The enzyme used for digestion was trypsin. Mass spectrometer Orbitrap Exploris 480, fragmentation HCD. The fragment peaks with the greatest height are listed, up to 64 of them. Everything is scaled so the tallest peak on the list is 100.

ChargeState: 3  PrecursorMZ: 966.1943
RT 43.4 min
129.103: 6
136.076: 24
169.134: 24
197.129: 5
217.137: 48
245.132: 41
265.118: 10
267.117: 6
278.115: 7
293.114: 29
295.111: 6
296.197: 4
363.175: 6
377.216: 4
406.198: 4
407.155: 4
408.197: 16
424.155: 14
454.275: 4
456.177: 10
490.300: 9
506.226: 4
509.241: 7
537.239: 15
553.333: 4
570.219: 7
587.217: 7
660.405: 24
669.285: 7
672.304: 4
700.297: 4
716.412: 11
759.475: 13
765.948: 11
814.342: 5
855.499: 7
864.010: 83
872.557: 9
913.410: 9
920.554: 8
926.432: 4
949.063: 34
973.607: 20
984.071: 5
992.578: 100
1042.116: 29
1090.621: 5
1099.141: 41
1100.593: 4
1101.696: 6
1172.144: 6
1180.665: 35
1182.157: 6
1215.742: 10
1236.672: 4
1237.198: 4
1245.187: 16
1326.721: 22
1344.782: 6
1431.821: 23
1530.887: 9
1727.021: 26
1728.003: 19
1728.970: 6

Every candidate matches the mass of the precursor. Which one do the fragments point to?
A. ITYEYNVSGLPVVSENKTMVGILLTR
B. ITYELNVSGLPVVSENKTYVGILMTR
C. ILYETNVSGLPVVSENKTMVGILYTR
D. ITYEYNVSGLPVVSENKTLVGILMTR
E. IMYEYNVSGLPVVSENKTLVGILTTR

Option: E; peptide: IMYEYNVSGLPVVSENKTLVGILTTR.

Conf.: 0.99
Ions assigned: {"Y immonium": 136.076, "internal-PV-28": 169.134, "internal-PV": 197.129, "a2": 217.137, "b2": 245.132, "internal-YE-28": 265.118, "internal-MY-28": 267.117, "internal-YN": 278.115, "internal-YE": 293.114, "internal-MY": 295.111, "internal-PVV": 296.197, "y3": 377.216, "internal-EYN": 407.155, "b3": 408.197, "internal-MYE": 424.155, "internal-YEY": 456.177, "y4": 490.300, "internal-EYNV": 506.226, "a4": 509.241, "b4": 537.239, "internal-YEYN": 570.219, "internal-MYEY": 587.217, "y6": 660.405, "a5": 672.304, "b5": 700.297, "y13(2+)": 716.412, "y7": 759.475, "y14(2+)": 765.948, "b6": 814.342, "y16-17(2+)": 855.499, "y16(2+)": 864.010, "y8": 872.557, "b7": 913.410, "y17(2+)": 920.554, "y18(2+)": 949.063, "y9": 973.607, "y19-17(2+)": 984.071, "y19(2+)": 992.578, "y20(2+)": 1042.116, "y21-17(2+)": 1090.621, "y21(2+)": 1099.141, "y10": 1101.696, "y22-17(2+)": 1172.144, "y22(2+)": 1180.665, "y11": 1215.742, "y23-17(2+)": 1236.672, "y23(2+)": 1245.187, "y24(2+)": 1326.721, "y12": 1344.782, "y13": 1431.821, "y14": 1530.887, "y16": 1727.021}